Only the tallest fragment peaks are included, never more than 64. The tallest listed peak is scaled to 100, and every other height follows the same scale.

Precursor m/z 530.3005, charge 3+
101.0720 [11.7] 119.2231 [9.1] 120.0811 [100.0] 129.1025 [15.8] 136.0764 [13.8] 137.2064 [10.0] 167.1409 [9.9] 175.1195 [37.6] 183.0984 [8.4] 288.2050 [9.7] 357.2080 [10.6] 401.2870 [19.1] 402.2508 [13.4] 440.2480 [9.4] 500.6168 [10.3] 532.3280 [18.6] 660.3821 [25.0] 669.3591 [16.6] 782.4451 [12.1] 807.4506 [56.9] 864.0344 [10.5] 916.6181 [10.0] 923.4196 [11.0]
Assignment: KEVPNTLFQMLLR
Probability correct: 99%
Mods: none | Formula: C72H121N19O19S | Theoretical neutral mass: 1587.8807 Da | Precursor error: -0.6 ppm | Cleavages seen: 8 of 12 | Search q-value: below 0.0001 | Protein's organism: Bacillus subtilis | Precursor neutral mass: 1587.880 Da
Matched peaks: 101.0720 (imm(Q)); 120.0811 (imm(F)); 175.1195 (y1); 288.2050 (y2); 357.2080 (b3); 401.2870 (y3); 532.3280 (y4); 660.3821 (y5); 669.3591 (b6); 782.4451 (b7); 807.4506 (y6)

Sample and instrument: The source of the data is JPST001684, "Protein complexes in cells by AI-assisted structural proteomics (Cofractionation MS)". Taxonomy: Bacillus subtilis subsp. subtilis str. 168. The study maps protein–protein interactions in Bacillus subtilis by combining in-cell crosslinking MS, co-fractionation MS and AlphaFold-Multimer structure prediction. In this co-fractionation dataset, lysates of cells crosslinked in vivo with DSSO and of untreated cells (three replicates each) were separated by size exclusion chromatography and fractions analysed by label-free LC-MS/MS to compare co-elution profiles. B. subtilis 168 cells crosslinked in cell with DSSO or untreated, lysed, native size-exclusion co-fractionation, trypsin digestion, C18 cleanup; label-free LC-MS/MS on Q Exactive HF with Ultimate 3000, 90 min gradient; MaxQuant peak lists. Sample conditions: strain: 168. Proteolytic enzyme: trypsin.